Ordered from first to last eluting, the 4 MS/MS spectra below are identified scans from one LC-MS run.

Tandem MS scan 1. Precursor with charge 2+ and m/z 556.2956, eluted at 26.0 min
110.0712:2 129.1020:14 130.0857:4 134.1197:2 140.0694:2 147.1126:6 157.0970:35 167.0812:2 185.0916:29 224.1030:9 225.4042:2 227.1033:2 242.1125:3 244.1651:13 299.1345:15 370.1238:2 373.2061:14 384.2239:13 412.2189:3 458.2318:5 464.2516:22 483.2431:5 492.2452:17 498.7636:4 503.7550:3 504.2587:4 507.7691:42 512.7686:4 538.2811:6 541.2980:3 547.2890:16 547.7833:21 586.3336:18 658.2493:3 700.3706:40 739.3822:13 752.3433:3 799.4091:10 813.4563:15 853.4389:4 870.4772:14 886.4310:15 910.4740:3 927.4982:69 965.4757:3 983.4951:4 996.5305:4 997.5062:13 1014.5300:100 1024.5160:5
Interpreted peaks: 147.1126 y1 | 373.2061 y3 | 586.3336 y5 | 700.3706 y6 | 813.4563 y7 | 870.4772 y8 | 927.4982 y9 | 464.2516 y9++ | 1014.5300 y10 | 507.7691 y10++ | 185.0916 b2 | 242.1125 b3 | 299.1345 b4 | 412.2189 b5 | 739.3822 b8 | 965.4757 b10 | 483.2431 b10++ | 129.1020 y1-H2O | 130.0857 y1-NH3 | 910.4740 y9-NH3 | 997.5062 y10-NH3 | 498.7636 y10-H2O++ | 167.0812 b2-H2O | 224.1030 b3-H2O | 157.0970 a2 | 384.2239 a5 | 547.2890 prec-H2O++ | 547.7833 prec-NH3++ | 227.1033 int PE
Sequences that fit: {"PSGGLNGRPEK": "99%"}
Mods: none
Matched intensity: 83%
Organism: Homo sapiens

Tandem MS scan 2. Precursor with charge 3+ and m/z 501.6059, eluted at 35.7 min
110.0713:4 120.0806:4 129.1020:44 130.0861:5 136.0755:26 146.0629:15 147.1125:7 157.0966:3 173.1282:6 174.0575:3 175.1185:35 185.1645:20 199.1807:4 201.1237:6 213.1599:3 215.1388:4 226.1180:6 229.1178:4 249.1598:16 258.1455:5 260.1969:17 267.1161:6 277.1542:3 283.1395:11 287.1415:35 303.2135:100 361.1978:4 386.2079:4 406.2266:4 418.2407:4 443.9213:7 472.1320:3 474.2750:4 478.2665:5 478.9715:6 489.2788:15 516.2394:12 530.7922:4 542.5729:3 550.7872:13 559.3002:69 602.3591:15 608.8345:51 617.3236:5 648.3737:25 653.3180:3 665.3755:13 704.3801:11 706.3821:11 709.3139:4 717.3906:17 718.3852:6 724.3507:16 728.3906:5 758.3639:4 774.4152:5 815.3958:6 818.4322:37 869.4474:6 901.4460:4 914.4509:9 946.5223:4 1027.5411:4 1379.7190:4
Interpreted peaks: 175.1185 y1 | 303.2135 y2 | 418.2407 y3 | 489.2788 y4 | 602.3591 y5 | 717.3906 y6 | 818.4322 y7 | 946.5223 y8 | 530.7922 y9++ | 559.3002 y10++ | 608.8345 y11++ | 406.2266 y11+++ | 665.3755 y12++ | 443.9213 y12+++ | 174.0575 b1 | 287.1415 b2 | 386.2079 b3 | 901.4460 b8 | 550.7872 y10-NH3++ | 146.0629 a1 | 129.1020 int VG-CO | 157.0966 int VG | 185.1645 int LV-CO | 201.1237 int DL-CO | 213.1599 int LV | 229.1178 int DL
Sequences that fit: {"[+42.0106]-MLVGNKTDLADKR": "99%"}
Mods: acetylation on the N-terminus
Matched intensity: 65%

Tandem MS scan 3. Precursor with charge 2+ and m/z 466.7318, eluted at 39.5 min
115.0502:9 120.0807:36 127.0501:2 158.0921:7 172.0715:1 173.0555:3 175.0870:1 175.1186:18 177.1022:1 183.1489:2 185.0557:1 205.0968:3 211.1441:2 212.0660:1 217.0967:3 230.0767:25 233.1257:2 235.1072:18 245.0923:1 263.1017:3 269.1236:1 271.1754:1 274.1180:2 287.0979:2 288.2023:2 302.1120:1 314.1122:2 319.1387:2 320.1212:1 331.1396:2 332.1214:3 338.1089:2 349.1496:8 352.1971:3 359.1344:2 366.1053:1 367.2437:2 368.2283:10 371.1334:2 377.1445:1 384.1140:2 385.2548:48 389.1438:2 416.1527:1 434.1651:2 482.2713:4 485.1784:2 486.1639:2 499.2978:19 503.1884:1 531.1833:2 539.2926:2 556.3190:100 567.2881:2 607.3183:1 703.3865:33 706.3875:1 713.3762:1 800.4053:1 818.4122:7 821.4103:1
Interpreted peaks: 175.1186 y1 | 288.2023 y2 | 385.2548 y3 | 499.2978 y4 | 556.3190 y5 | 703.3865 y6 | 352.1971 y6++ | 818.4122 y7 | 115.0502 b2 | 230.0767 b3 | 377.1445 b4 | 434.1651 b5 | 158.0921 y1-NH3 | 271.1754 y2-NH3 | 367.2437 y3-H2O | 368.2283 y3-NH3 | 482.2713 y4-NH3 | 539.2926 y5-NH3 | 800.4053 y7-H2O | 212.0660 b3-H2O | 359.1344 b4-H2O | 416.1527 b5-H2O | 531.1833 b6-NH3 | 349.1496 a4 | 172.0715 int GN | 173.0555 int GD | 177.1022 int FG-CO | 183.1489 int PL-CO | 205.0968 int FG | 211.1441 int PL | 235.1072 int DF-CO | 263.1017 int DF | 269.1236 int GNP | 319.1387 int FGN | 320.1212 int GDF | 120.0807 immonium F
Sequences that fit: {"GGDFGNPLR": "99%"}
Mods: none
Matched intensity: 90%

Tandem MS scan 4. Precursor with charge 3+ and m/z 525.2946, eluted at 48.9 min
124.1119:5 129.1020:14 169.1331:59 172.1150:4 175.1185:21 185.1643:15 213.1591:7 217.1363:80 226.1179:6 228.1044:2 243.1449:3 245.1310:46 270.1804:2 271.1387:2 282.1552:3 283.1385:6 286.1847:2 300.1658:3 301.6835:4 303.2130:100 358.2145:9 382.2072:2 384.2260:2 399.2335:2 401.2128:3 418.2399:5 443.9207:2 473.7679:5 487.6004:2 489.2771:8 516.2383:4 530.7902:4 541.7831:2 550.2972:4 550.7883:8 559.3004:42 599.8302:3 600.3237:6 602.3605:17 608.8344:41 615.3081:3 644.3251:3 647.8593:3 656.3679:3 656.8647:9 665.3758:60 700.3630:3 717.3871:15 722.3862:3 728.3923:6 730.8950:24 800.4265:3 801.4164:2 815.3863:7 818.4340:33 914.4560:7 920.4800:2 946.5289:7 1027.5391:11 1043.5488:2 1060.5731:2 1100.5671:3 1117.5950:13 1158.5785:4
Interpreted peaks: 175.1185 y1 | 303.2130 y2 | 418.2399 y3 | 489.2771 y4 | 602.3605 y5 | 301.6835 y5++ | 717.3871 y6 | 818.4340 y7 | 946.5289 y8 | 473.7679 y8++ | 1060.5731 y9 | 530.7902 y9++ | 1117.5950 y10 | 559.3004 y10++ | 608.8344 y11++ | 665.3758 y12++ | 443.9207 y12+++ | 730.8950 y13++ | 487.6004 y13+++ | 245.1310 b2 | 358.2145 b3 | 286.1847 y2-NH3 | 401.2128 y3-NH3 | 700.3630 y6-NH3 | 800.4265 y7-H2O | 1043.5488 y9-NH3 | 1100.5671 y10-NH3 | 550.2972 y10-H2O++ | 550.7883 y10-NH3++ | 599.8302 y11-H2O++ | 600.3237 y11-NH3++ | 656.3679 y12-H2O++ | 656.8647 y12-NH3++ | 722.3862 y13-NH3++ | 217.1363 a2 | 185.1643 int LV-CO | 213.1591 int LV | 243.1449 int NK | 270.1804 int LVG | 271.1387 int VGN | 300.1658 int GNK | 384.2260 int LVGN | 399.2335 int VGNK
Sequences that fit: {"IMLVGNKTDLADKR": "99%"}
Mods: none
Matched intensity: 80%

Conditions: The origin of the sample is Homo sapiens. Fragmentation mode: HCD.